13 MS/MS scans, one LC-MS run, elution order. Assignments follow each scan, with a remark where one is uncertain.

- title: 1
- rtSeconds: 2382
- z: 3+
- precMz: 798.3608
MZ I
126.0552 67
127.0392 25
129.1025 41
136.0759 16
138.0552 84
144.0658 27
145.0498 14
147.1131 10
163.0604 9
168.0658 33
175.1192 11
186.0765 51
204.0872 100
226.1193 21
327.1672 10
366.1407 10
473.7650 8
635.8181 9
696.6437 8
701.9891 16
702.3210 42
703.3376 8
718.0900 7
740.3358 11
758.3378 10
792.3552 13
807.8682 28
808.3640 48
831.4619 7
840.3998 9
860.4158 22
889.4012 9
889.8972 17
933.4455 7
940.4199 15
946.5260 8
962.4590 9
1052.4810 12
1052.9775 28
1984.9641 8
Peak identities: 808.3640 is y14++; 702.3210 is y18+++; 129.1025 is y1-H2O+; 1052.9775 is y18++; 889.8972 is y15++; 136.0759 is imm Y; 940.4199 is y16++; 792.3552 is prec-H2O+++; 740.3358 is y19+++; 147.1131 is y1+; 840.3998 is y7+; 703.3376 is y6+
Interpretation: SSNPQTYPSGYQQN[Deamidated]HAQDQNK - weak; SSNPQTYPSGYQQ[Deamidated]NHAQDQNK - very weak; SSNPQTYPSGYQ[Deamidated]QNHAQDQNK - very weak
The fragments leave the site open.

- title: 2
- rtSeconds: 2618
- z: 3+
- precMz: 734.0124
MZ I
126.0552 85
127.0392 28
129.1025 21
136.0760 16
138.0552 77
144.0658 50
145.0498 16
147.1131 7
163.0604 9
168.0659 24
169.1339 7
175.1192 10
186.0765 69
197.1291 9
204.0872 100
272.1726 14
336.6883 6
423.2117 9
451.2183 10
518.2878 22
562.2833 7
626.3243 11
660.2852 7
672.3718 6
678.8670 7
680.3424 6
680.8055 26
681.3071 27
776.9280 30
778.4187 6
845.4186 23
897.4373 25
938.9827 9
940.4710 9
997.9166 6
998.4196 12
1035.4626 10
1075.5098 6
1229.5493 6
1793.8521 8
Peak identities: 129.1025 is y1-H2O+; 136.0760 is imm Y; 451.2183 is b8++; 1035.4626 is y9+; 147.1131 is y1+; 660.2852 is b6+
Interpretation: DAHAQHIQYVDADDQDKTK with an M+2 precursor - weak

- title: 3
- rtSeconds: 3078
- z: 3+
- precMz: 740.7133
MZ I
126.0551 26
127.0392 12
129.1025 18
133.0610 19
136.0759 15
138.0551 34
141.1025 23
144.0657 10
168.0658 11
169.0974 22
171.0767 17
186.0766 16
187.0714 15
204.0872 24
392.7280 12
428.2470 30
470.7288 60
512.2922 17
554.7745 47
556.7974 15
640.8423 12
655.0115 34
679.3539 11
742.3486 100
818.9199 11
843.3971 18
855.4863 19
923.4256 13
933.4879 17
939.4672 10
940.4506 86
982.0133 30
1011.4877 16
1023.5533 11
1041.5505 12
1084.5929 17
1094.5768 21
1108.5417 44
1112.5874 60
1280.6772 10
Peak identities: 679.3539 is b6-H2O+; 818.9199 is y15++; 939.4672 is b8+
Interpretation: IDEKPNELTPSPSNSAHARR with an M+1 precursor - weak

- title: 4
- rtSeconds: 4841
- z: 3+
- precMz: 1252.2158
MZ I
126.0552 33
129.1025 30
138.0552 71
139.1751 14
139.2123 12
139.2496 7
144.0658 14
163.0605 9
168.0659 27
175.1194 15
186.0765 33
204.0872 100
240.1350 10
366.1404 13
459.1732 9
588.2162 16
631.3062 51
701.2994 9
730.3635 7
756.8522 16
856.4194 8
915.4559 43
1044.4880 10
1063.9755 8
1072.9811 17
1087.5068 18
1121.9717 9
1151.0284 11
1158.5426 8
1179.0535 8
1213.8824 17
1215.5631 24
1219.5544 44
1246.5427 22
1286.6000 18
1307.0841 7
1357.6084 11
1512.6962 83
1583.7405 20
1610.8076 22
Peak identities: 1512.6962 is y15+; 631.3062 is y5+; 1219.5544 is prec-H3PO4+++; 915.4559 is y8+; 1215.5631 is y12+; 1246.5427 is prec-NH3+++; 1583.7405 is y16+; 1087.5068 is y10+; 1286.6000 is y13+; 1072.9811 is b20-H3PO4++; 756.8522 is y15++; 588.2162 is b5+; 175.1194 is y1+; 1357.6084 is y27-H3PO4++; 1151.0284 is y22++; 1044.4880 is b9+; 459.1732 is b4+; 701.2994 is b6+; 1121.9717 is b20++; 1158.5426 is y11+; 856.4194 is y17++; 1307.0841 is y26-H3PO4++
Interpretation: DDLDELNKTGS[Phospho]EGETTEEKAPEAGAGDGQVPETER - moderate; DDLDELNKTGSEGET[Phospho]TEEKAPEAGAGDGQVPETER - very weak; DDLDELNKTGSEGETT[Phospho]EEKAPEAGAGDGQVPETER - very weak
The fragments leave the site open.

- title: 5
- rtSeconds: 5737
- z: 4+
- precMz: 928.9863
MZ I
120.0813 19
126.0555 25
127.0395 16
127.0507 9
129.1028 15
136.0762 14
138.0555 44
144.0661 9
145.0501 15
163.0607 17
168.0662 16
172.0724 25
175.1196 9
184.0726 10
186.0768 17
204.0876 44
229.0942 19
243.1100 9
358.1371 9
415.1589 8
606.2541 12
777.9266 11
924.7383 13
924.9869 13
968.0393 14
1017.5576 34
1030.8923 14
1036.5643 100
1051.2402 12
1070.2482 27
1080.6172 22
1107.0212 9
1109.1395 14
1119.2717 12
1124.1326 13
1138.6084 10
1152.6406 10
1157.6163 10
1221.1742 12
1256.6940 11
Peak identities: 1036.5643 is y9+; 1070.2482 is y29+++; 172.0724 is b2+; 1080.6172 is y19++; 120.0813 is imm F; 968.0393 is y17++; 924.7383 is prec-NH3++++; 924.9869 is prec-NH3++++ isotope; 1124.1326 is y20++; 606.2541 is b6+; 1119.2717 is y30+++; 1221.1742 is y21++; 1256.6940 is y22++; 1157.6163 is y31+++; 358.1371 is b4+; 243.1100 is b3+; 175.1196 is y1+
Interpretation: GNADFTPEAAQVAH[Carbamidomethyl]SPKPPAHINLRPSPNIQQPR - very weak

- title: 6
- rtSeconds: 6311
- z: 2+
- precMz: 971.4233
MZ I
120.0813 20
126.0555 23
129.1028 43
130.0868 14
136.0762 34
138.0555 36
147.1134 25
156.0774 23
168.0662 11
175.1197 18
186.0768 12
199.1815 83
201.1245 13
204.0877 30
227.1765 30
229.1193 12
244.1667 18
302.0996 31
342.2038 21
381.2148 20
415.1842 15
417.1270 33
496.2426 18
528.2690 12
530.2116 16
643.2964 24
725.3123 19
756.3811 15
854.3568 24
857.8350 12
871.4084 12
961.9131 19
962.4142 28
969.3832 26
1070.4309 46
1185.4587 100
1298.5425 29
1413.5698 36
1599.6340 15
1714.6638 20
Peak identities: 1185.4587 is y10+; 199.1815 is a2+; 1070.4309 is y9+; 129.1028 is y1-H2O+; 1413.5698 is y12+; 417.1270 is DGED internal; 302.0996 is DGE internal; 227.1765 is b2+; 1298.5425 is y11+; 962.4142 is prec-NH3++; 969.3832 is y8+; 147.1134 is y1+; 643.2964 is b6+; 854.3568 is y7+; 342.2038 is b3+; 120.0813 is imm F; 381.2148 is y3+; 1714.6638 is y15+; 725.3123 is y6+; 961.9131 is prec-H2O++; 496.2426 is y4+; 415.1842 is LDGE internal; 756.3811 is b7+; 1599.6340 is y14+; 130.0868 is y1-NH3+; 201.1245 is LD-CO internal; 857.8350 is y15++; 229.1193 is LD internal; 871.4084 is b8+; 528.2690 is b5+
Interpretation: LLDGEDIDTDENDDSFK with an M+1 precursor - very strong
Modifications: none; Matched intensity: 78%

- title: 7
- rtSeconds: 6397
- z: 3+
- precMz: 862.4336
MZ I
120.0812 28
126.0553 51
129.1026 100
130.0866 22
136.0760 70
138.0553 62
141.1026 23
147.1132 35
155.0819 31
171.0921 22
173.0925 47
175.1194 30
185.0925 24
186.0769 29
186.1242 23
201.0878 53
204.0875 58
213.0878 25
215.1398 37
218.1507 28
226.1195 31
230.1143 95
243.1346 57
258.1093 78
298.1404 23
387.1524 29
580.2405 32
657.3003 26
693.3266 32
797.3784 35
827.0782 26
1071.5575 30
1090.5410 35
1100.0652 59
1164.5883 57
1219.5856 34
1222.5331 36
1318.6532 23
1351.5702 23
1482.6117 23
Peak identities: 129.1026 is y1-H2O+; 230.1143 is a2+; 258.1093 is b2+; 1100.0652 is y22++; 1164.5883 is y23++; 147.1132 is y1+; 1090.5410 is y11+; 1219.5856 is y12+; 226.1195 is GPA internal; 1071.5575 is y21++; 387.1524 is b3+; 218.1507 is y2+; 298.1404 is PAE internal; 1318.6532 is y13+; 130.0866 is y1-NH3+
Interpretation: [Carbamidomethyl]-AEEGPAELEVGKVEGNTDSVAVEAK - very weak

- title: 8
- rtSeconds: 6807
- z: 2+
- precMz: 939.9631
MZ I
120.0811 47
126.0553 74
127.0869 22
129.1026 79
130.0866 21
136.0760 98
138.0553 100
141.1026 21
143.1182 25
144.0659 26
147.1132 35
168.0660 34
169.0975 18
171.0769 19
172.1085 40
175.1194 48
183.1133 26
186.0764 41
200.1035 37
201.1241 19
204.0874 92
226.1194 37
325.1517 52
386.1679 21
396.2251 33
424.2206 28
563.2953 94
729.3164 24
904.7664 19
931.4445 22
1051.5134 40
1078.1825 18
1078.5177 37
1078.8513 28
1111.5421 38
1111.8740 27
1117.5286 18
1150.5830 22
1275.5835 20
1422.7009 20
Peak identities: 129.1026 is y1-H2O+; 1051.5134 is y9+; 172.1085 is a2+; 200.1035 is b2+; 147.1132 is y1+; 729.3164 is b8+; 931.4445 is prec-NH3++; 1150.5830 is y10+; 130.0866 is y1-NH3+; 386.1679 is b4+; 1422.7009 is y13+
Interpretation: [Carbamidomethyl]-AAADASNAVTC[Carbamidomethyl]TVDNTLK - very weak

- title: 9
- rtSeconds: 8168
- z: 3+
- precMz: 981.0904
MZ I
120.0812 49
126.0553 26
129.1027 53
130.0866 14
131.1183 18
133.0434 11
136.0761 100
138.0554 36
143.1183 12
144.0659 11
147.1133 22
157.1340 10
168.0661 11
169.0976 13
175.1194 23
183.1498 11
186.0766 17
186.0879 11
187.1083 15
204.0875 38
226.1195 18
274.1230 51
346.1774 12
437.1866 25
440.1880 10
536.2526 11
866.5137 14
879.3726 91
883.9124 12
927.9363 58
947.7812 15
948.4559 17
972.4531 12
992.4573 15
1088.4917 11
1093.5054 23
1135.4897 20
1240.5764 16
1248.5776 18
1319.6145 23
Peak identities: 136.0761 is imm Y; 879.3726 is y7+; 129.1027 is y1-H2O+; 120.0812 is imm F; 1093.5054 is y9+; 147.1133 is y1+; 1240.5764 is y10+; 992.4573 is y8+; 130.0866 is y1-NH3+; 972.4531 is y17++; 133.0434 is imm C(cam); 440.1880 is y7++
Interpretation: QFEC[Carbamidomethyl]C[Carbamidomethyl]GNTGAINYGQFTLPESC[Carbamidomethyl]C[Carbamidomethyl]VK with an M+1 precursor - weak; QFEC[Carbamidomethyl]C[Carbamidomethyl]GN[Deamidated]TGAINYGQFTLPESC[Carbamidomethyl]C[Carbamidomethyl]VK - very weak; QFEC[Carbamidomethyl]C[Carbamidomethyl]GNTGAIN[Deamidated]YGQFTLPESC[Carbamidomethyl]C[Carbamidomethyl]VK - very weak
Deamidation and a 13C precursor both add about 1 Da.

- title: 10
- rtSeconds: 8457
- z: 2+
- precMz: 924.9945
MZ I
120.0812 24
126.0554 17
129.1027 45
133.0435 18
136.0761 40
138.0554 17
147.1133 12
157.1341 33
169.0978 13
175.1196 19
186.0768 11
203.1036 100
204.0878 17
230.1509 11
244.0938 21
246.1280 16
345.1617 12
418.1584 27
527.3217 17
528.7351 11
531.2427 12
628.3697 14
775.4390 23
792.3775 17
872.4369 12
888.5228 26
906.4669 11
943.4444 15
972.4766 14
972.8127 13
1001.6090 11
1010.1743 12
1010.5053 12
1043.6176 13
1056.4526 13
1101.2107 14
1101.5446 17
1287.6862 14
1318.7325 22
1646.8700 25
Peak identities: 203.1036 is y2+; 418.1584 is b4+; 888.5228 is y8+; 1646.8700 is b15+; 120.0812 is imm F; 775.4390 is y7+; 1318.7325 is y12+; 527.3217 is y5+; 943.4444 is b9-H2O+; 628.3697 is y6+; 531.2427 is b5+; 1001.6090 is y9+
Interpretation: SSQDIDTTILFTKPVPS - very strong
Modifications: none; Precursor mass error: +12.3 ppm; Matched intensity: 40%

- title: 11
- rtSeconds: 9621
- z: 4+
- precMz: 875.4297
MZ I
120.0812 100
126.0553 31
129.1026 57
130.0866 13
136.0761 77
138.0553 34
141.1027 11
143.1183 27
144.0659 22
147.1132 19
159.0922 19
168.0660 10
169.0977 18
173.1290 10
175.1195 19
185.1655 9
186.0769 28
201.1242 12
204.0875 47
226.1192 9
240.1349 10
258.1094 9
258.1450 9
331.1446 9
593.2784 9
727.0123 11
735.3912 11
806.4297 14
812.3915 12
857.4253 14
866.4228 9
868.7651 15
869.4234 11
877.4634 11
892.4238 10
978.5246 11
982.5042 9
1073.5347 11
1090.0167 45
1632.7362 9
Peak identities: 120.0812 is imm F; 129.1026 is y1-H2O+; 1090.0167 is y21++; 147.1132 is y1+; 130.0866 is y1-NH3+; 201.1242 is b2+; 1073.5347 is b10+; 727.0123 is y21+++; 173.1290 is a2+; 258.1450 is y2-NH3+; 1632.7362 is y16+
Interpretation: ISTLNVNAMEFVPSFSKPSQASDSTDSPTSPQK with an M+1 precursor - weak

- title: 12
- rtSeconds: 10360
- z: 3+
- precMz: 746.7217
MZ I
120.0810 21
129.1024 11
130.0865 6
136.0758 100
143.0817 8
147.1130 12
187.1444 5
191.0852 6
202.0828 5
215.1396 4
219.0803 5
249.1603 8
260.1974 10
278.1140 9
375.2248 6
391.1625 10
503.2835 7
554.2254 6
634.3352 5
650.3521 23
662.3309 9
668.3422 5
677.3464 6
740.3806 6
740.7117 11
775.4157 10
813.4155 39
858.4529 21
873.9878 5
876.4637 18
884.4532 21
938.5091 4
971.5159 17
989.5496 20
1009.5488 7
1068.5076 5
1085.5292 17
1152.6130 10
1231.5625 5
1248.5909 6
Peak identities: 136.0758 is imm Y; 813.4155 is y6+; 650.3521 is y5+; 858.4529 is b7-H2O+; 120.0810 is imm F; 884.4532 is y7+; 989.5496 is b8+; 876.4637 is b7+; 1085.5292 is y9+; 147.1130 is y1+; 129.1024 is y1-H2O+; 740.7117 is prec-NH3+++; 260.1974 is y2+; 1152.6130 is b9+; 391.1625 is FQD internal; 775.4157 is b6+; 278.1140 is YN internal; 662.3309 is b5+; 249.1603 is a2+; 503.2835 is y4+; 375.2248 is y3+; 554.2254 is YFQD internal; 740.3806 is prec-H2O+++; 130.0865 is y1-NH3+; 1248.5909 is y10+; 677.3464 is b11++; 668.3422 is b11-H2O++; 1068.5076 is y9-NH3+; 634.3352 is a5+; 202.0828 is NS internal; 187.1444 is LT-CO internal; 1231.5625 is y10-NH3+; 215.1396 is LT internal
Interpretation: YLTHFLTIYNSAYFQDIK with an M+1 precursor - very strong
Modifications: none; Matched intensity: 90%

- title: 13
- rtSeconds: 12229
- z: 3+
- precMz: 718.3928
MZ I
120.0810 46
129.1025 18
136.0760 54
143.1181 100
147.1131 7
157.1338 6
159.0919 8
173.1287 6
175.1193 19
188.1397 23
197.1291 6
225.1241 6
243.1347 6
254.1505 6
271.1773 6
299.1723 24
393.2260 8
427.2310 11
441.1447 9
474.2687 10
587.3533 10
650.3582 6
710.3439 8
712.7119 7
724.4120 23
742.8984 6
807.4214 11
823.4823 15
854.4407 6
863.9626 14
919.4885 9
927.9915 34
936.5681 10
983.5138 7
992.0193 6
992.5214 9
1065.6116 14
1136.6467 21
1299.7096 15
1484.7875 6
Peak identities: 143.1181 is a1+; 136.0760 is imm Y; 927.9915 is y16++; 299.1723 is b2+; 724.4120 is y6+; 1136.6467 is y10+; 175.1193 is y1+; 1299.7096 is y11+; 823.4823 is y7+; 863.9626 is y15++; 1065.6116 is y9+; 427.2310 is b3+; 807.4214 is y14++; 587.3533 is y5+; 474.2687 is y4+; 936.5681 is y8+; 992.5214 is y17++ isotope; 712.7119 is prec-NH3+++; 983.5138 is y17-NH3++; 225.1241 is LE-H2O internal; 992.0193 is y17++; 854.4407 is b7+; 243.1347 is LE internal; 742.8984 is y13++; 271.1773 is a2+; 650.3582 is y11++; 1484.7875 is y13+
Interpretation: [Carbamidomethyl]-IQQLENAYAELVHLAVER - strong
Modifications: carbamidomethylation on the N-terminus; Precursor mass error: +13.4 ppm; Matched intensity: 74%

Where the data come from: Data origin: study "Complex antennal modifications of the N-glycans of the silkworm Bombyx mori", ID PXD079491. Species sampled: Bombyx mori. Recorded for this sample: extract: HILIC glycopeptide enrichment, trypsin in-solution digest. Peptides were generated by digestion with trypsin. Fragment spectra were generated by HCD and measured on Q Exactive HF.